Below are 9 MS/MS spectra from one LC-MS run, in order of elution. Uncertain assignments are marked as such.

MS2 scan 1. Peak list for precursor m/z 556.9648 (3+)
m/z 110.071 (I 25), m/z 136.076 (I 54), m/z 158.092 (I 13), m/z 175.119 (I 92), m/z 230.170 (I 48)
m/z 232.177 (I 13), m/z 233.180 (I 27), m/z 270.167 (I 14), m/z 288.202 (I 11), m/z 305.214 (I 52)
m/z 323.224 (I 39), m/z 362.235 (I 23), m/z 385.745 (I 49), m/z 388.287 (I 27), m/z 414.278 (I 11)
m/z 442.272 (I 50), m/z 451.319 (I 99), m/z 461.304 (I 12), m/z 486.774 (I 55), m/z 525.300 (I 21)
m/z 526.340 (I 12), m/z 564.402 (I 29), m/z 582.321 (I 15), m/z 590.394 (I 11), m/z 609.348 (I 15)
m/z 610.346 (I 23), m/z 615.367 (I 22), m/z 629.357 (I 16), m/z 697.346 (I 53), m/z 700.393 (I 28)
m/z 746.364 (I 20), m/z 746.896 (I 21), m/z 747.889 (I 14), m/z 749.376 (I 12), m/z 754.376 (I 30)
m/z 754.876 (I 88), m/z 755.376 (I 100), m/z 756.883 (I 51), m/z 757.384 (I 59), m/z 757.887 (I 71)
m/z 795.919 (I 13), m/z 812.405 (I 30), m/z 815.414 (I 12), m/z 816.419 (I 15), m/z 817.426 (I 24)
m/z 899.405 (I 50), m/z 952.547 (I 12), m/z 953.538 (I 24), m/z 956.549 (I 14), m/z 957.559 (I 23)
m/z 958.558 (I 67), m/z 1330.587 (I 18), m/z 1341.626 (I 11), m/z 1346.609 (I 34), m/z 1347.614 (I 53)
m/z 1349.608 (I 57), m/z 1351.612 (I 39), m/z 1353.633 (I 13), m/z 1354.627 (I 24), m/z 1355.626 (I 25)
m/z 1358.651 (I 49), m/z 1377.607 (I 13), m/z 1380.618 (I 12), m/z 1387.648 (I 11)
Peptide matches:
* (tmtpro)-GYGN(deam)SDYK(tmtpro)R	99%
Precursor mass error: -2.3 ppm
Intensity explained: 24%
Protein match: Complement C5 (C5, P01031)
Marked peaks:
| m/z | ion |
|---|---|
| 175.119 | y1 |
| 385.745 | y3^2+ |
| 486.774 | y5^2+ |
| 362.235 | b1 |
| 525.300 | b2 |
| 582.321 | b3 |
| 697.346 | b4 |
| 899.405 | b6 |
| 747.889 | b8^2+ |
| 158.092 | y1-NH3 |
| 590.394 | y2-NH3 |
| 136.076 | Y immonium |
| 305.214 | cleaved tag |

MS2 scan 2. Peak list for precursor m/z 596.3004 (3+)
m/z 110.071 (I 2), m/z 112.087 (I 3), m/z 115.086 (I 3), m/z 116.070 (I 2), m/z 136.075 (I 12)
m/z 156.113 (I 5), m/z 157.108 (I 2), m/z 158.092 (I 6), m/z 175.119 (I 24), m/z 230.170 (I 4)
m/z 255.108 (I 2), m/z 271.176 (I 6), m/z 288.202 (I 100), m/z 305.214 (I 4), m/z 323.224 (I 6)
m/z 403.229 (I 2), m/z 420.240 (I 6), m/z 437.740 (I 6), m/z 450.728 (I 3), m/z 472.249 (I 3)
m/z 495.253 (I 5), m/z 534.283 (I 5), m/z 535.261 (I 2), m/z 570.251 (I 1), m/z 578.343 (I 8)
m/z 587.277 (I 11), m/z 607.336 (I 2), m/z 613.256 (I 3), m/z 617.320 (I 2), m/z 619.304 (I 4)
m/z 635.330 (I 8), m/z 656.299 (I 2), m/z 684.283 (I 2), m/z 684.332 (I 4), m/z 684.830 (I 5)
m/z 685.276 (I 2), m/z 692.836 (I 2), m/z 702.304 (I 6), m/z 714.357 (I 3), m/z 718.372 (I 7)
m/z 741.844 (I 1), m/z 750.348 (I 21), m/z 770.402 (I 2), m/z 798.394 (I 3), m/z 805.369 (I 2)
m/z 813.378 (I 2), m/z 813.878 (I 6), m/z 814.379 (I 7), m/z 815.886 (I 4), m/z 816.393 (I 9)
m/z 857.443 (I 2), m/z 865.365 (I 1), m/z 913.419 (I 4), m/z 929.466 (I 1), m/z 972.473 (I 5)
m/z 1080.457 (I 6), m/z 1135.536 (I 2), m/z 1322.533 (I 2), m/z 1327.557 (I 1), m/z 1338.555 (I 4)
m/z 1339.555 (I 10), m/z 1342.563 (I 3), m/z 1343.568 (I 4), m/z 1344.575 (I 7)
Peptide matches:
* (tmtpro)-DNTYN(deam)RVSEDLR	99%
Precursor mass error: -1.4 ppm
Intensity explained: 66%
Protein match: Fibrinogen alpha chain (FGA, P02671)
Marked peaks:
| m/z | ion |
|---|---|
| 175.119 | y1 |
| 288.202 | y2 |
| 403.229 | y3 |
| 619.304 | y5 |
| 718.372 | y6 |
| 437.740 | y7^2+ |
| 495.253 | y8^2+ |
| 684.332 | y11^2+ |
| 420.240 | b1 |
| 534.283 | b2 |
| 635.330 | b3 |
| 798.394 | b4 |
| 913.419 | b5 |
| 535.261 | b6^2+ |
| 692.836 | b9^2+ |
| 750.348 | b10^2+ |
| 157.108 | y1-H2O |
| 158.092 | y1-NH3 |
| 271.176 | y2-NH3 |
| 857.443 | y7-NH3 |
| 972.473 | y8-NH3 |
| 1135.536 | y9-NH3 |
| 617.320 | b3-H2O |
| 607.336 | a3 |
| 770.402 | a4 |
| 472.249 | internal RVSE |
| 112.087 | R-NH3 immonium |
| 136.075 | Y immonium |
| 305.214 | cleaved tag |
| 684.830 | y11^2+ isotope |

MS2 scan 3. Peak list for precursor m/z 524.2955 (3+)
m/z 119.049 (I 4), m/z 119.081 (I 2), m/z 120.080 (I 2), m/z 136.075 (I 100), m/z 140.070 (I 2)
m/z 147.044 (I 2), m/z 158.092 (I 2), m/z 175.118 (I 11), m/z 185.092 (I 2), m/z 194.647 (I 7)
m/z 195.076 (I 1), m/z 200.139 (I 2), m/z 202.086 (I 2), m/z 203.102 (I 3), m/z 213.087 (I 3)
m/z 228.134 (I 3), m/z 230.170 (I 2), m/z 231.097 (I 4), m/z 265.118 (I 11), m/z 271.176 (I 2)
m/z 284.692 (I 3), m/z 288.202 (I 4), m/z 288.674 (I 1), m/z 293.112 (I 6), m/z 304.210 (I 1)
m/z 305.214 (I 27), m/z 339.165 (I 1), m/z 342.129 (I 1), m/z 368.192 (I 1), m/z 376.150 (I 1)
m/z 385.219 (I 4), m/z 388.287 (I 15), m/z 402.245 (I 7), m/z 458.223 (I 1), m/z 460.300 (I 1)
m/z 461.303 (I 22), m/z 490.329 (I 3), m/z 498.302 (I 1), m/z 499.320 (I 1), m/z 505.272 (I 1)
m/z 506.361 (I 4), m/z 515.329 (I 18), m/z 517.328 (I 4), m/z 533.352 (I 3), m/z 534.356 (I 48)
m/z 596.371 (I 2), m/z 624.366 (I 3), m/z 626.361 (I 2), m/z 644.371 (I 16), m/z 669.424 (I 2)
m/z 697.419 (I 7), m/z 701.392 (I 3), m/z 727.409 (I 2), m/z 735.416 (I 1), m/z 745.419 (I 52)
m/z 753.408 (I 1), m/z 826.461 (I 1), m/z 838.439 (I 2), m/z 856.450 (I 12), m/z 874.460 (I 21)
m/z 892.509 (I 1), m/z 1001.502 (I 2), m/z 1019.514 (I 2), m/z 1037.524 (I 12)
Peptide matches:
* TK(tmtpro)YETELNLR	99%
Precursor mass error: -2.6 ppm
Intensity explained: 81%
Protein match: Keratin, type I cytoskeletal 14 (KRT14, P02533)
Marked peaks:
| m/z | ion |
|---|---|
| 175.118 | y1 |
| 288.202 | y2 |
| 402.245 | y3 |
| 515.329 | y4 |
| 644.371 | y5 |
| 745.419 | y6 |
| 874.460 | y7 |
| 1037.524 | y8 |
| 735.416 | y9^2+ |
| 534.356 | b2 |
| 697.419 | b3 |
| 826.461 | b4 |
| 158.092 | y1-NH3 |
| 271.176 | y2-NH3 |
| 385.219 | y3-NH3 |
| 498.302 | y4-NH3 |
| 626.361 | y5-H2O |
| 727.409 | y6-H2O |
| 856.450 | y7-H2O |
| 1019.514 | y8-H2O |
| 517.328 | b2-NH3 |
| 506.361 | a2 |
| 669.424 | a3 |
| 200.139 | internal LN-CO |
| 203.102 | internal ET-CO |
| 213.087 | internal ET-H2O |
| 228.134 | internal LN |
| 231.097 | internal ET |
| 265.118 | internal YE-CO |
| 293.112 | internal YE |
| 458.223 | internal TELN |
| 596.371 | internal K(tmtpro)Y |
| 136.075 | Y immonium |
| 305.214 | cleaved tag |

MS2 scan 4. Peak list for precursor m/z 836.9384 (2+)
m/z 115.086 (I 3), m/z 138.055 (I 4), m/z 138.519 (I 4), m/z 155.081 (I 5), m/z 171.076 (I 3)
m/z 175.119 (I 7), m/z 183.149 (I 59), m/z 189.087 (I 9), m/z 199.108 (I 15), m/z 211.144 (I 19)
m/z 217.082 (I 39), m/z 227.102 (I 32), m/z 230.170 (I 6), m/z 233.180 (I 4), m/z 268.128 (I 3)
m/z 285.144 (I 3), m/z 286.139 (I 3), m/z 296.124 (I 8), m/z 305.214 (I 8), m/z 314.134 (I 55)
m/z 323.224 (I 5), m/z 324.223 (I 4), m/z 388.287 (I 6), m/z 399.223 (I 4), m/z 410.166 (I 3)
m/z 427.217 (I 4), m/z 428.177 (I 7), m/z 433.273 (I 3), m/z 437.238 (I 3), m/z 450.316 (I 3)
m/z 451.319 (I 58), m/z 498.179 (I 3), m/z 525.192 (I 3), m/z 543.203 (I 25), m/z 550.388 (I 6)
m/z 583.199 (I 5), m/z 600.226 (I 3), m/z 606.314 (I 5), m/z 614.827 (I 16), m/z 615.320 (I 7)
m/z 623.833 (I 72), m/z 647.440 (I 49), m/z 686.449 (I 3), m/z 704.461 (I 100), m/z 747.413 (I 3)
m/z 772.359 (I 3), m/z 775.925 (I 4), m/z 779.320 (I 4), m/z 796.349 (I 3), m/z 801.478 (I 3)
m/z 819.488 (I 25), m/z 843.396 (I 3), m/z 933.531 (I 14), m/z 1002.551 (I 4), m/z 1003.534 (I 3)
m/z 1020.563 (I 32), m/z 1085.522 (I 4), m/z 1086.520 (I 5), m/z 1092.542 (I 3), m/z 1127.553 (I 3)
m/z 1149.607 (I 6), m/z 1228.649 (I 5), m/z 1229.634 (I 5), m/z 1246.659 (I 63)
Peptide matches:
* SEPIPESNDGPVK(tmtpro)	99%
Precursor mass error: -1.1 ppm
Intensity explained: 87%
Protein match: Protein disulfide-isomerase A3 (PDIA3, P30101)
Marked peaks:
| m/z | ion |
|---|---|
| 451.319 | y1 |
| 550.388 | y2 |
| 647.440 | y3 |
| 704.461 | y4 |
| 819.488 | y5 |
| 933.531 | y6 |
| 1020.563 | y7 |
| 1149.607 | y8 |
| 1246.659 | y9 |
| 623.833 | y9^2+ |
| 217.082 | b2 |
| 314.134 | b3 |
| 427.217 | b4 |
| 686.449 | y4-H2O |
| 801.478 | y5-H2O |
| 1002.551 | y7-H2O |
| 1003.534 | y7-NH3 |
| 1228.649 | y9-H2O |
| 1229.634 | y9-NH3 |
| 614.827 | y9-H2O^2+ |
| 615.320 | y9-NH3^2+ |
| 296.124 | b3-H2O |
| 189.087 | a2 |
| 286.139 | a3 |
| 399.223 | a4 |
| 155.081 | internal GP |
| 183.149 | internal PI-CO |
| 199.108 | internal EP-CO |
| 211.144 | internal PI |
| 227.102 | internal EP |
| 428.177 | internal PESN |
| 437.238 | internal EPIP |
| 543.203 | internal PESND |
| 600.226 | internal PESNDG |
| 305.214 | cleaved tag |

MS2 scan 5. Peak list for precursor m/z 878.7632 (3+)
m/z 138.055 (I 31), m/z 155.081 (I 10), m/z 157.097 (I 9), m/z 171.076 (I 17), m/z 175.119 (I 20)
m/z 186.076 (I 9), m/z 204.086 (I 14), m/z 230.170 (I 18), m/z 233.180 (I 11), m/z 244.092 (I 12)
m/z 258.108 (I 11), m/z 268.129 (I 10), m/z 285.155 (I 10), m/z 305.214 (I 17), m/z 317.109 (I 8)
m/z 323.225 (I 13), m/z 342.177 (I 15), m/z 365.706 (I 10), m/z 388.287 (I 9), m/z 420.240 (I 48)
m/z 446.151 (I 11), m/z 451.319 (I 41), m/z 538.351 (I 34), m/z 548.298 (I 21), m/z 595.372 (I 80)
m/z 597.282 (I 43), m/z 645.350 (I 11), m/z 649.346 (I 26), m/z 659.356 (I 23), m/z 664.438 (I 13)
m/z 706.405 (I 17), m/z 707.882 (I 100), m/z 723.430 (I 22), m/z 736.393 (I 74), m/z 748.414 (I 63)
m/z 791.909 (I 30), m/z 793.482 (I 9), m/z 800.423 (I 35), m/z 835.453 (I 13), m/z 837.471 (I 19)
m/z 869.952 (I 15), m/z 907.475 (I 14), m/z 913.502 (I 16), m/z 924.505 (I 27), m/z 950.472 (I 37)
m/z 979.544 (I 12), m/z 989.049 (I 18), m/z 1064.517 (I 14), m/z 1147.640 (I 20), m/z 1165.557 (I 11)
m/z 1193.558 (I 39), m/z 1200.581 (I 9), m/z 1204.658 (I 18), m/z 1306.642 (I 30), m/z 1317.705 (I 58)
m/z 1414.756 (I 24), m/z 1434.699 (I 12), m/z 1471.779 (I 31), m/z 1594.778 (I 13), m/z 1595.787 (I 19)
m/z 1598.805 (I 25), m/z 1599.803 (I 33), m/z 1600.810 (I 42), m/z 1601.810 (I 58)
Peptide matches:
* (tmtpro)-DQTVSDNELQEM(ox)SNQGSK(tmtpro)	99%
Precursor mass error: -2.2 ppm
Intensity explained: 39%
Protein match: Clusterin (CLU, P10909)
Marked peaks:
| m/z | ion |
|---|---|
| 451.319 | y1 |
| 538.351 | y2 |
| 595.372 | y3 |
| 723.430 | y4 |
| 837.471 | y5 |
| 924.505 | y6 |
| 1200.581 | y8 |
| 420.240 | b1 |
| 548.298 | b2 |
| 649.346 | b3 |
| 748.414 | b4 |
| 835.453 | b5 |
| 950.472 | b6 |
| 1064.517 | b7 |
| 1193.558 | b8 |
| 1306.642 | b9 |
| 1434.699 | b10 |
| 706.405 | y4-NH3 |
| 907.475 | y6-NH3 |
| 1165.557 | a8 |
| 317.109 | internal SDN |
| 446.151 | internal SDNE |
| 305.214 | cleaved tag |

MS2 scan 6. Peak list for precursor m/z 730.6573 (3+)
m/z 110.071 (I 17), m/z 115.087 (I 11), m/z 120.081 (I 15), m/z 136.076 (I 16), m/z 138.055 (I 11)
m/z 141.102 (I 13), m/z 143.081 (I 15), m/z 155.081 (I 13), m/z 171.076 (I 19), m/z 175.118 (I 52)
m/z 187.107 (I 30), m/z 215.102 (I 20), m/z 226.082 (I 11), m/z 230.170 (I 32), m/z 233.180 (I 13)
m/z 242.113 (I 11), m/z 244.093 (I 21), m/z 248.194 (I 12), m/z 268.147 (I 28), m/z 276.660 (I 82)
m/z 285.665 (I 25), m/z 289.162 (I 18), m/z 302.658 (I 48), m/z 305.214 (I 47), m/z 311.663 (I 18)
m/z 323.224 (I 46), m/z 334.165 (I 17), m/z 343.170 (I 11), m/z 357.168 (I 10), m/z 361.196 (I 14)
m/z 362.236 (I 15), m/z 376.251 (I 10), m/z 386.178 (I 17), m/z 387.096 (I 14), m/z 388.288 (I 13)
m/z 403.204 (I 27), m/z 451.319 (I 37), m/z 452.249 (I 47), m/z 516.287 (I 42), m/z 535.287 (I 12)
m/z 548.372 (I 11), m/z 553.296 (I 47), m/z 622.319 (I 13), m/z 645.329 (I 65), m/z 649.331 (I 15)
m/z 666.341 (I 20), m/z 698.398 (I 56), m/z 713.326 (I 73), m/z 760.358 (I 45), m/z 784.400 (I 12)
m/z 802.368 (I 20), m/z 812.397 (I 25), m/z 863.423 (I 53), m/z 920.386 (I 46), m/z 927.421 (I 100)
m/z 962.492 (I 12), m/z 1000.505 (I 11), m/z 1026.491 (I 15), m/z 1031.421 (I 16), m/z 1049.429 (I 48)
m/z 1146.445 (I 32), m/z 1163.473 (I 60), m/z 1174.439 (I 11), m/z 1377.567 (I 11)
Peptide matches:
* (tmtpro)-M(ox)TC(cam)VDVNEC(cam)DELNNR picked at isotope +1	99%
Intensity explained: 58%
Protein match: Latent-transforming growth factor beta-binding protein 1 (LTBP1, Q14766)
Marked peaks:
| m/z | ion |
|---|---|
| 175.118 | y1 |
| 289.162 | y2 |
| 403.204 | y3 |
| 516.287 | y4 |
| 645.329 | y5 |
| 760.358 | y6 |
| 920.386 | y7 |
| 1049.429 | y8 |
| 1163.473 | y9 |
| 1377.567 | y11 |
| 452.249 | b1 |
| 553.296 | b2 |
| 713.326 | b3 |
| 812.397 | b4 |
| 927.421 | b5 |
| 1026.491 | b6 |
| 386.178 | y3-NH3 |
| 1031.421 | y8-H2O |
| 1146.445 | y9-NH3 |
| 535.287 | b2-H2O |
| 649.331 | b3-CH4SO |
| 863.423 | b5-CH4SO |
| 962.492 | b6-CH4SO |
| 784.400 | a4 |
| 187.107 | internal VD-CO |
| 215.102 | internal VD |
| 226.082 | internal NE-H2O |
| 244.093 | internal NE |
| 305.214 | cleaved tag |

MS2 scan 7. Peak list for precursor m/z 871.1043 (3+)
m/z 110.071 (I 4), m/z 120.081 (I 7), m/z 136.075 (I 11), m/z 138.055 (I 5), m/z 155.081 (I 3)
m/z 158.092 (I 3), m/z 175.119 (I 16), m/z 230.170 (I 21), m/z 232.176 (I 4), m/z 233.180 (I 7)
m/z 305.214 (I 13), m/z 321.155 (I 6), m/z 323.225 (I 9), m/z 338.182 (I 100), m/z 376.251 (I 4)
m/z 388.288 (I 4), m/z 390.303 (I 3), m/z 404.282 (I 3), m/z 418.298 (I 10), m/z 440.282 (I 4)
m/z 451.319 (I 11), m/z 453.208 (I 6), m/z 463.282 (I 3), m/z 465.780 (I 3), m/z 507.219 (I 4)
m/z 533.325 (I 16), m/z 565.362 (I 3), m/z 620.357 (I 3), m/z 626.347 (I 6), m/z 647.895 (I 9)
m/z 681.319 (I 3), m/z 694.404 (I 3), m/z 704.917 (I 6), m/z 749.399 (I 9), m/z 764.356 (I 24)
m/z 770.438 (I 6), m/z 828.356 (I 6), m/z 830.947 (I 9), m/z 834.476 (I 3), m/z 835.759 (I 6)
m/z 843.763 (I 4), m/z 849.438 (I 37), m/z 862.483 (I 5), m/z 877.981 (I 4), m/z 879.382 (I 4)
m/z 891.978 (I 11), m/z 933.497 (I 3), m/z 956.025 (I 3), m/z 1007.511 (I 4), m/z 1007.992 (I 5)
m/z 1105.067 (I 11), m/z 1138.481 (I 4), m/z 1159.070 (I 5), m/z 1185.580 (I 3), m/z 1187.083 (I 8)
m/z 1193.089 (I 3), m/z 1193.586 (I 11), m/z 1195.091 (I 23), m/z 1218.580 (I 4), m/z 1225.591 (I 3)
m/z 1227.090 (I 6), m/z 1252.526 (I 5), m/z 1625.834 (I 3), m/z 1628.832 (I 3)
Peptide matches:
* (tmtpro)-LDSELK(tmtpro)NMQDM(ox)VEDYR picked at isotope +1	99%
Intensity explained: 58%
Protein match: Keratin, type II cytoskeletal 1 (KRT1, P04264)
Marked peaks:
| m/z | ion |
|---|---|
| 175.119 | y1 |
| 338.182 | y2 |
| 453.208 | y3 |
| 681.319 | y5 |
| 828.356 | y6 |
| 418.298 | b1 |
| 533.325 | b2 |
| 620.357 | b3 |
| 749.399 | b4 |
| 862.483 | b5 |
| 647.895 | b6^2+ |
| 704.917 | b7^2+ |
| 770.438 | b8^2+ |
| 891.978 | b10^2+ |
| 158.092 | y1-NH3 |
| 321.155 | y2-NH3 |
| 764.356 | y6-CH4SO |
| 879.382 | y7-CH4SO |
| 1138.481 | y9-CH4SO |
| 1252.526 | y10-CH4SO |
| 390.303 | a1 |
| 849.438 | precursor-CH4SO^3+ |
| 136.075 | Y immonium |
| 305.214 | cleaved tag |

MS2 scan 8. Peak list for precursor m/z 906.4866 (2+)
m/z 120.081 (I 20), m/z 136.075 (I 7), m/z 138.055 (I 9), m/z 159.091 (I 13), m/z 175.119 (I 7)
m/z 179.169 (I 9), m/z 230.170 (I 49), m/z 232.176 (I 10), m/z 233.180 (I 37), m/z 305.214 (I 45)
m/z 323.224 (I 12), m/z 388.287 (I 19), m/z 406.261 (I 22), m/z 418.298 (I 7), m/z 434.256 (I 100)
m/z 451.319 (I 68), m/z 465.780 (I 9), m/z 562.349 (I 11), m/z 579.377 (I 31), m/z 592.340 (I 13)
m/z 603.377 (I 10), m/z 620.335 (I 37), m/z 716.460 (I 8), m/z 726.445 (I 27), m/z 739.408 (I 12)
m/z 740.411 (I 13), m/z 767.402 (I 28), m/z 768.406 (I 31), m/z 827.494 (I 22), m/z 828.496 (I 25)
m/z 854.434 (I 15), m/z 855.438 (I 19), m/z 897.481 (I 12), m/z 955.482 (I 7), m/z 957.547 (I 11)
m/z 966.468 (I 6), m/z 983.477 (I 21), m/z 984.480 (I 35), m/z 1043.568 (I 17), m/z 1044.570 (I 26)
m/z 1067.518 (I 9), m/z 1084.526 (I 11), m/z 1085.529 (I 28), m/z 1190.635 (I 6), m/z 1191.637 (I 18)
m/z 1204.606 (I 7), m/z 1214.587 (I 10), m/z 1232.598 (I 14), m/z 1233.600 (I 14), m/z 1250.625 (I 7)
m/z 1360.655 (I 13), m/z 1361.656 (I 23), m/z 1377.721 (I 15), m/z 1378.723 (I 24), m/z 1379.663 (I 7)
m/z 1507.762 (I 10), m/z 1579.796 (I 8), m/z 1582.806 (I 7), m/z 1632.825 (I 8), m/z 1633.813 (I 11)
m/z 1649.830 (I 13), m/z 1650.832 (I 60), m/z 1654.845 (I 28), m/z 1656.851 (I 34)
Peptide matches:
* (tmtpro)-EWFSETFQK(tmtpro) picked at isotope +2	99%
Intensity explained: 57%
Protein match: Apolipoprotein C-I (APOC1, P02654)
Marked peaks:
| m/z | ion |
|---|---|
| 451.319 | y1 |
| 579.377 | y2 |
| 726.445 | y3 |
| 827.494 | y4 |
| 1043.568 | y6 |
| 1190.635 | y7 |
| 434.256 | b1 |
| 620.335 | b2 |
| 767.402 | b3 |
| 854.434 | b4 |
| 983.477 | b5 |
| 1084.526 | b6 |
| 562.349 | y2-NH3 |
| 406.261 | a1 |
| 592.340 | a2 |
| 739.408 | a3 |
| 955.482 | a5 |
| 120.081 | F immonium |
| 159.091 | W immonium |
| 305.214 | cleaved tag |
| 740.411 | a3 isotope |
| 768.406 | b3 isotope |
| 828.496 | y4 isotope |
| 855.438 | b4 isotope |
| 984.480 | b5 isotope |
| 1044.570 | y6 isotope |
| 1085.529 | b6 isotope |
| 1191.637 | y7 isotope |

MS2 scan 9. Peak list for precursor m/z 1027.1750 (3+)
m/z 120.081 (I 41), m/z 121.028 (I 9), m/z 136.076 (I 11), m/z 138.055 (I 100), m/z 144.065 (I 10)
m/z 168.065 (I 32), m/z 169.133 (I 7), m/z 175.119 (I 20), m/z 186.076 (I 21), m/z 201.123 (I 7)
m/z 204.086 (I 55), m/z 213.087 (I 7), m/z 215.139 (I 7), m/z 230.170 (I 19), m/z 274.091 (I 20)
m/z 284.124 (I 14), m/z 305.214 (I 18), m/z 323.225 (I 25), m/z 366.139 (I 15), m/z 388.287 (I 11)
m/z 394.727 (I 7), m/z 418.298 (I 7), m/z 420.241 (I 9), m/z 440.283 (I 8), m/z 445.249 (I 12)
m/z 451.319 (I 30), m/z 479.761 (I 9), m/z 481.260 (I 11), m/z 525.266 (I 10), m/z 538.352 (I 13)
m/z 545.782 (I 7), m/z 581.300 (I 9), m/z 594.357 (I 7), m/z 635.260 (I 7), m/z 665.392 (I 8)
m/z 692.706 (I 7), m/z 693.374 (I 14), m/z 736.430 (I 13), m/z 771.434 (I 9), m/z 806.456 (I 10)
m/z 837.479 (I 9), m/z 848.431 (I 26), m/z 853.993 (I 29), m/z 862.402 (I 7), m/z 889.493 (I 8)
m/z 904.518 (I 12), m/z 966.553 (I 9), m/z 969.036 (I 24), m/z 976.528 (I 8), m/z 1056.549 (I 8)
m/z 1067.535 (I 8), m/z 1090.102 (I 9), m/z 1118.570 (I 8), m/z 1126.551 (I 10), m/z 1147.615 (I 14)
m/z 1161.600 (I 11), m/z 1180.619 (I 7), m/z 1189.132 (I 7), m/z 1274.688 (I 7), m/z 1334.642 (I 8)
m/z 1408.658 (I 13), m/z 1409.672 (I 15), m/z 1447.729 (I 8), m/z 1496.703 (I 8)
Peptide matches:
* (tmtpro)-ESATITC(cam)LVTGFSPADVFVQWM(diox)QR	25%
* (tmtpro)-ESATITC(cam)LVTGFSPADVFVQW(diox)MQR	15%
* something else	60%
The doubt is over which residue is modified.
Marked peaks, taking the likeliest candidate:
| m/z | ion |
|---|---|
| 175.119 | y1 |
| 1408.658 | y11 |
| 693.374 | b4 |
| 806.456 | b5 |
| 1067.535 | b7 |
| 1180.619 | b8 |
| 635.260 | y4-NH3 |
| 889.493 | b6-H2O |
| 120.081 | F immonium |
| 305.214 | cleaved tag |
| 1409.672 | y11 isotope |

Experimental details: Material from Homo sapiens was analysed. Protein digestion was performed with trypsin. How were the spectra acquired? On Orbitrap Exploris 480, using HCD.